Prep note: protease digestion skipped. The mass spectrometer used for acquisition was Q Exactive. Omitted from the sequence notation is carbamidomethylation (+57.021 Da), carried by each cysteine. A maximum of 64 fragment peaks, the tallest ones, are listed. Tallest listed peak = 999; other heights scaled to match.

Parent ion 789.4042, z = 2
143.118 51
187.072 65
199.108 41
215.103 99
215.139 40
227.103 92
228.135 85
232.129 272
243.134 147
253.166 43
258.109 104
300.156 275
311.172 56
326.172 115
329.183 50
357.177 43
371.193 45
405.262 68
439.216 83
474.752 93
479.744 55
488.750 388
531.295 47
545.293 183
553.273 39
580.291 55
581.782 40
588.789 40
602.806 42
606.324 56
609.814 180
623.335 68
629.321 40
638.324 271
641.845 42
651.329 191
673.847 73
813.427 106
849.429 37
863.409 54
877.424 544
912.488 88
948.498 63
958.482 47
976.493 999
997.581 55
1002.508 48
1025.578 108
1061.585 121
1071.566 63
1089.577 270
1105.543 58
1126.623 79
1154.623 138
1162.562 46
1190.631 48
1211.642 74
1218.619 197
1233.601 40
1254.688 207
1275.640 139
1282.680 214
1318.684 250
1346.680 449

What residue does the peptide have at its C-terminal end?
N (asparagine).

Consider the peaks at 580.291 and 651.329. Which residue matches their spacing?
Observed 71.038, residue mass 71.037, matched to alanine (A).

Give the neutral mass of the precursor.
Neutral mass: 1576.794 Da; formula: (m/z − 1.00728) × 2.

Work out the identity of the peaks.
187.072 (int. EG); 199.108 (int. PE-CO); 215.103 (y2-NH3); 215.139 (int. LE-CO); 227.103 (int. PE); 228.135 (int. GAV); 232.129 (y2); 243.134 (int. LE); 253.166 (b2-NH3); 258.109 (int. EGA); 300.156 (int. LEG); 326.172 (int. PEV); 357.177 (int. EGAV); 371.193 (int. LEGA); 405.262 (a3); 439.216 (b7++); 479.744 (b8-H2O++); 488.750 (b8++); 545.293 (b9++); 580.291 (b4); 609.814 (b10++); 623.335 (a5); 629.321 (b11-H2O++); 638.324 (b11++); 651.329 (b5); 673.847 (b12++); 813.427 (b7-CH4SO); 849.429 (a7); 877.424 (b7); 912.488 (b8-CH4SO); 948.498 (a8); 958.482 (b8-H2O); 976.493 (b8); 1025.578 (b9-CH4SO); 1061.585 (a9); 1071.566 (b9-H2O); 1089.577 (b9); 1154.623 (b10-CH4SO); 1190.631 (a10); 1211.642 (b11-CH4SO); 1218.619 (b10); 1275.640 (b11); 1282.680 (b12-CH4SO); 1318.684 (a12); 1346.680 (b12)

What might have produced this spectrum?
IRYM[+15.9949]APEVLEGAVN 0.99

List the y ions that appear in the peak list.
y2.